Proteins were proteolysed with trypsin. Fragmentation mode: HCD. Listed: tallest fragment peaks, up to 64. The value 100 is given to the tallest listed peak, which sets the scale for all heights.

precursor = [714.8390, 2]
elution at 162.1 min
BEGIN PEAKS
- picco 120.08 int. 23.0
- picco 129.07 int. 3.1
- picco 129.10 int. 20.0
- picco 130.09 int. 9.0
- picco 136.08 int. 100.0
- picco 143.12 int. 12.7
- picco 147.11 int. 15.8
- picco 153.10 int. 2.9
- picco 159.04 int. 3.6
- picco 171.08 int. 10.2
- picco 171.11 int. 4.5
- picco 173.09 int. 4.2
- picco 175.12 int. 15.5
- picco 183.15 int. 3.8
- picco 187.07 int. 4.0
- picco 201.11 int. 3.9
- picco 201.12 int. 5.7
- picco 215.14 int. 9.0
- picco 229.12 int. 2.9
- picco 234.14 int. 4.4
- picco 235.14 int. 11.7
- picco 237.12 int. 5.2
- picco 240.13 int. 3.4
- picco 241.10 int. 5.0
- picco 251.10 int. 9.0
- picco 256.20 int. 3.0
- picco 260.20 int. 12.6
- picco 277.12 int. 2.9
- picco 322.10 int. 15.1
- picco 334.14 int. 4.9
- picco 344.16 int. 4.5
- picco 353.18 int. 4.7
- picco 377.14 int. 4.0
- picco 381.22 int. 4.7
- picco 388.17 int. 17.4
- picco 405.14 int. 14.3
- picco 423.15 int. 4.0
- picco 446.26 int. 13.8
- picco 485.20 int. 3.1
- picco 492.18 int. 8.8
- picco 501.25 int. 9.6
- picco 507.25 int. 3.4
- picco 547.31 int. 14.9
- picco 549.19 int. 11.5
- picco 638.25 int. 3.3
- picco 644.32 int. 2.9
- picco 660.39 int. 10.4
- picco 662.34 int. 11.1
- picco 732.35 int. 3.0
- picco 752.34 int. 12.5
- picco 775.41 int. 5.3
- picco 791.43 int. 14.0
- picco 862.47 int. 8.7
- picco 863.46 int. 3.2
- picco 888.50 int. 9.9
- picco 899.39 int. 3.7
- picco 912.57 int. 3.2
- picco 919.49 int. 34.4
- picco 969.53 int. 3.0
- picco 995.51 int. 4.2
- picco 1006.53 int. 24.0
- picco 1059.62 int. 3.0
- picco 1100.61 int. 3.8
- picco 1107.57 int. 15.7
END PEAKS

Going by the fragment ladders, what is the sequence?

Taking the precursor at m/z 714.8390 with its charge of 2+, we get a neutral mass of 1427.663 Da.

y fragments, read from the C-terminus, starting with one water and one proton (19.018):
y1 147.11: +128.09 = K
y2 260.20: +113.09 = L/I
y 446.26: +186.06 = a gap that may be W, or A + D, or E + G (this step gives no order)
y 547.31: +101.05 = T
y 660.39: +113.08 = L/I
y 791.43: +131.04 = M
y 862.47: +71.04 = A
y 919.49: +57.02 = G
y 1006.53: +87.04 = S
y 1107.57: +101.04 = T
Delta (MH+ - last y): 321.10 = a gap that this step does not resolve

Series: b; read from: N-terminus; start: a proton (1.007):
b1 159.04: +158.03 = D with the terminal +43.01
b2 322.10: +163.06 = Y
b3 423.15: +101.05 = T
b 638.25: +215.10 = a gap that may be N + T, or Q + S (this step gives no order)

What the steps support is [+43.0058]-DYTSGAMLT[186.06]LK; they leave the rest open. L = Leu or Ile.

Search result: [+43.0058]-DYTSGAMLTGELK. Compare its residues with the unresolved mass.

GE weighs 186.064, for the gap of 186.06.
Total: 1427.660 Da calculated, 1427.663 Da from the precursor.

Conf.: firm
Assigned peaks:
136.08,imm(Y)
919.49,y_9
1006.53,y_10
129.10,y_1-18
147.11,y_1
1107.57,y_11
322.10,b_2
547.31,y_5
405.14,b_3-18
791.43,y_7
446.26,y_4
260.20,y_2
549.19,b_5-18
660.39,y_6
215.14,int(LT)
130.09,y_1-17
492.18,b_4-18
862.47,y_8
423.15,b_3
187.07,int(GE)
159.04,b_1
638.25,b_6
129.07,int(GA)